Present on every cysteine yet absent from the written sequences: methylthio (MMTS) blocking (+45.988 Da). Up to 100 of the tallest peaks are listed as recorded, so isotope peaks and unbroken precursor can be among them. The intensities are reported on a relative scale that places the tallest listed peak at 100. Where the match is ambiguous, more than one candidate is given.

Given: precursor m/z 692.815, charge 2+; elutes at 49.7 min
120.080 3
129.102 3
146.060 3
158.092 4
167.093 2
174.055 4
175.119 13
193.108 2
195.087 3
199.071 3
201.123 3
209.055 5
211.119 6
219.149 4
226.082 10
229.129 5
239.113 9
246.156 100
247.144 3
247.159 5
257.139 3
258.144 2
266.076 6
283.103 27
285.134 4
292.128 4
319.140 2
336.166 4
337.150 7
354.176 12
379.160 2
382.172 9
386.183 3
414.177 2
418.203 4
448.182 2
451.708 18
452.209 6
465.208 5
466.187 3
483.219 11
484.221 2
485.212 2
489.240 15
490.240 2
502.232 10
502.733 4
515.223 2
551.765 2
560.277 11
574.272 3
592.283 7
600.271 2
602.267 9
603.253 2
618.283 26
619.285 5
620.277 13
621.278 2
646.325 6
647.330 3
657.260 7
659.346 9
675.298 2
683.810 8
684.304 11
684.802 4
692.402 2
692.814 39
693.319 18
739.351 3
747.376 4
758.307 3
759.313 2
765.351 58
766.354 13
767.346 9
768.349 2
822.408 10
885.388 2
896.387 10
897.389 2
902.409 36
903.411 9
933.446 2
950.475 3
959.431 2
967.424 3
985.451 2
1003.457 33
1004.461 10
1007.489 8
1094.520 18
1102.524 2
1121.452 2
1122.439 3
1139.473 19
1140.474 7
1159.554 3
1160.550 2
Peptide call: (pyro)-QNGVTHFEAGDAR [0.99]
Chemical formula: C58H85N19O21 | Calculated monoisotopic mass: 1383.6167 Da | Matched intensity: 83% | Bond coverage: 10 of 12 | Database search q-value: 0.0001 | Precursor neutral mass: 1383.615 Da
Assignments:
- 246.16: y(2)
- 765.35: y(7)
- 692.81: precursor++
- 902.41: y(8)
- 1003.46: y(9)
- 283.10: b(3)
- 618.28: y(6)
- 1139.47: b(11)
- 693.32: precursor++ iso1
- 451.71: y(8)++
- 489.24: y(5)
- 620.28: b(6)
- 766.35: y(7) iso1
- 175.12: y(1)
- 354.18: a(4)
- 684.30: precursor-NH3++
- 483.22: b(5)
- 502.23: y(9)++
- 1004.46: y(9) iso1
- 226.08: b(2)
- 896.39: b(8)
- 903.41: y(8) iso1
- 602.27: b(6)-H2O
- 239.11: internal TH
- 382.17: b(4)
- 767.35: b(7)
- 683.81: precursor-H2O++
- 592.28: a(6)
- 1140.47: b(11) iso1
- 452.21: y(8)++ iso1
- 211.12: internal TH-CO
- 266.08: b(3)-NH3
- 209.06: b(2)-NH3
- 465.21: b(5)-H2O
- 229.13: y(2)-NH3
- 247.16: y(2) iso1
- 619.29: y(6) iso1
- 285.13: internal HF
- 502.73: y(9)++ iso1
- 418.20: y(4)
- 158.09: y(1)-NH3
- 684.80: precursor-NH3++ iso1
- 1159.55: y(11)
- 466.19: b(5)-NH3
- 967.42: b(9)
- 739.35: a(7)
- 120.08: Imm-F
- 386.18: internal THF
- 257.14: internal HF-CO
- 1122.44: b(11)-NH3
- 201.12: internal VT
- 621.28: b(6) iso1
- 603.25: b(6)-NH3
- 885.39: y(8)-NH3
- 600.27: y(6)-H2O
- 897.39: b(8) iso1
- 414.18: internal HFE
- 1102.52: y(10)
- 484.22: b(5) iso1
- 551.77: y(10)++
- 515.22: internal THFE
- 1160.55: y(11) iso1
- 258.14: internal GVT
- 490.24: y(5) iso1
- 985.45: y(9)-H2O
- 485.21: internal HFEA
- 768.35: b(7) iso1

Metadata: Organism: Marchantia polymorpha. Protease for the digest: trypsin. Instrument: Orbitrap Exploris 480; fragmentation: HCD.